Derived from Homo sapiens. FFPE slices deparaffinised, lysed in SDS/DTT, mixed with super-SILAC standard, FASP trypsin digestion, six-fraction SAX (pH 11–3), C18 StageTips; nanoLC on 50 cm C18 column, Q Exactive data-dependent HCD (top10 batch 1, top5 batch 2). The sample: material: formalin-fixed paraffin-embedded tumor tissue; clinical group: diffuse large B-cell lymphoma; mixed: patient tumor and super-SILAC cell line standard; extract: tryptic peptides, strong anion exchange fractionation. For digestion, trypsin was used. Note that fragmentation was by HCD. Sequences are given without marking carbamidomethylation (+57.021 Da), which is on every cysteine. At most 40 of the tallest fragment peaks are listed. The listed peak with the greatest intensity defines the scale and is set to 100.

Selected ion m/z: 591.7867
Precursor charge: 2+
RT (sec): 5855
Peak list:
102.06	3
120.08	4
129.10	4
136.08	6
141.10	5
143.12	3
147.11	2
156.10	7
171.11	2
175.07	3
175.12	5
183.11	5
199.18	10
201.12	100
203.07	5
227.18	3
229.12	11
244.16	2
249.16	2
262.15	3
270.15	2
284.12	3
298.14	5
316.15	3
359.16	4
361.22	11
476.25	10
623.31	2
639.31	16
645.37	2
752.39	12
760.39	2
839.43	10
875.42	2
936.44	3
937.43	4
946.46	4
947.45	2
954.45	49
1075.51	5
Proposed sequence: DIN[Deamidated]SLYDVSR
Certainty: 99%
Formula: C50H79N13O20; Theoretical neutral mass: 1181.5564 Da; Error: +2.0 ppm; Explained intensity: 75%; Cleavages seen: 8 of 9; From protein: 1-phosphatidylinositol 4,5-bisphosphate phosphodiesterase gamma-2 (PLCG2, P16885); Order not shown by the fragments: D1-I2
Fragment matches: immonium Y = 136.08, internal N[Deamidated]S-CO = 175.07, y1 = 175.12, a2 = 201.12, internal N[Deamidated]S = 203.07, b2 = 229.12, y2 = 262.15, a3 = 316.15, y3 = 361.22, y4 = 476.25, y5 = 639.31, y6 = 752.39, y7 = 839.43, y8-H2O = 936.44, y8-NH3 = 937.43, y8 = 954.45